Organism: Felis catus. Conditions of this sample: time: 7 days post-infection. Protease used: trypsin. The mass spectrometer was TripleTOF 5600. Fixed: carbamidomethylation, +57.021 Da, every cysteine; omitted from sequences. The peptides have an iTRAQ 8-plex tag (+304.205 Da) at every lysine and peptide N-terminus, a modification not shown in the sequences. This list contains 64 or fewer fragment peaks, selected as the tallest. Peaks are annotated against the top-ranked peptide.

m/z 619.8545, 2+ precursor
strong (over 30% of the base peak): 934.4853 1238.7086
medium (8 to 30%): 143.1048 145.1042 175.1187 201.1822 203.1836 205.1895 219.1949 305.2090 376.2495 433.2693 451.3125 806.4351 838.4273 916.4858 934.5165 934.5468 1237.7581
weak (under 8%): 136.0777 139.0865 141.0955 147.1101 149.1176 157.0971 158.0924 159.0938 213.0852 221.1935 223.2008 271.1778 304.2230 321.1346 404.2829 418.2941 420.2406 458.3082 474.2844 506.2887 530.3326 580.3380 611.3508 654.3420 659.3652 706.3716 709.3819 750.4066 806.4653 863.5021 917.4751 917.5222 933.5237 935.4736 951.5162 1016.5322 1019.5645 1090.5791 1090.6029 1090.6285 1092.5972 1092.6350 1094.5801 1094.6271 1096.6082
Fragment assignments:
- y1, 175.12
- y4, 530.33
- y5, 659.37
- y6, 806.44
- b1, 433.27
- b2, 580.34
- b3, 709.38
- b4, 838.43
- b5, 951.52
- y1-NH3, 158.09
- y2-NH3, 271.18
- b5-NH3, 934.49
- parent-NH3++, 611.35
- parent, 1238.71
Proposed peptide: QFEELLR
Probability correct: 99%
Modifications: only the fixed ones
Chemical formula: C49[13C]7H91N14[15N]O16
Mass error: -2.3 ppm
Backbone bonds with an ion: 6 of 6
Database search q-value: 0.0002
Measured neutral mass: 1237.694 Da
Order not fixed by the main ion series: none